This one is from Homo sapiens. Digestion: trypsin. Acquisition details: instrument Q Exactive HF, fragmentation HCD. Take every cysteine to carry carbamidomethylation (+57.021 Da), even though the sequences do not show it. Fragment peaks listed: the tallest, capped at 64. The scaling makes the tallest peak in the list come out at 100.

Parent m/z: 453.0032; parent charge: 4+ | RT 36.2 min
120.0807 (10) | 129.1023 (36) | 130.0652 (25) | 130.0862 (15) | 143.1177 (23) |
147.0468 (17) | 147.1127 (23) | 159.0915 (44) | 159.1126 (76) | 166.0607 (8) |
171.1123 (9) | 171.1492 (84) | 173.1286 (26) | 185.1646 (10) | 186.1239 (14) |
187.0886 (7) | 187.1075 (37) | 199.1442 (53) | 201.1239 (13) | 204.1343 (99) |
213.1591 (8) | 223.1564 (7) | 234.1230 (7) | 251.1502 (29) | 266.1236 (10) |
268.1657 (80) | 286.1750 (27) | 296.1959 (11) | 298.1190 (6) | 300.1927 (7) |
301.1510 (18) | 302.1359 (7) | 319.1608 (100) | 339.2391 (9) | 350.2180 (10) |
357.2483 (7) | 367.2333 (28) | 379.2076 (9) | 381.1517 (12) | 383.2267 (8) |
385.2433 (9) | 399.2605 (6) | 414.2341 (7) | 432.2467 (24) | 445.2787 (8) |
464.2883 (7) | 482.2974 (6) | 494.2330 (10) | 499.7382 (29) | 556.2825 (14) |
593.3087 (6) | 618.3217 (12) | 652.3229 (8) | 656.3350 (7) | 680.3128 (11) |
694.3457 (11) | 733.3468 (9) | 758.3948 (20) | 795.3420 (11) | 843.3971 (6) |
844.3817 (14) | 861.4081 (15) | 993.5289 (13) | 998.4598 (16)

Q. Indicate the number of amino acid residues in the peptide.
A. Number of residues: 16.

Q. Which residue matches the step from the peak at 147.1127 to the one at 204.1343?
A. The residue matching the gap of 57.0216 is glycine (G), residue mass 57.0215.

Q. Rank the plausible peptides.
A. VVSVLTVLHQDWLN(+0.98)GK (prob. 99%)

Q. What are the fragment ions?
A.
y3 319.16
y2 204.13
a2 171.15
b3-H2O 268.17
b2 199.14
W immonium 159.09
y2-NH3 187.11
y1-H2O 129.10
y8++ 499.74
internal-LH 251.15
b4-H2O 367.23
b3 286.18
internal-TV-CO 173.13
y4 432.25
y1 147.11
y5-NH3++ 301.15
y8 998.46
y7 861.41
y1-NH3 130.09
y2-H2O 186.12
y9++ 556.28
y7-NH3 844.38
internal-TV 201.12
internal-HQD 381.15
y5 618.32
internal-LHQD 494.23
internal-HQ 266.12
internal-VLH 350.22
internal-VL-CO 185.16
y6 733.35
b4 385.24
internal-LHQ 379.21
internal-VL 213.16
a4 357.25
y4-H2O 414.23
y3-NH3 302.14
internal-LH-CO 223.16
internal-SVL 300.19
y11++ 656.34
internal-VSVL 399.26
y7-H2O 843.40

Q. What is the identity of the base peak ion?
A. m/z 319.1608 is identified as y3, representing the last 3 residues (NGK), charge 1+.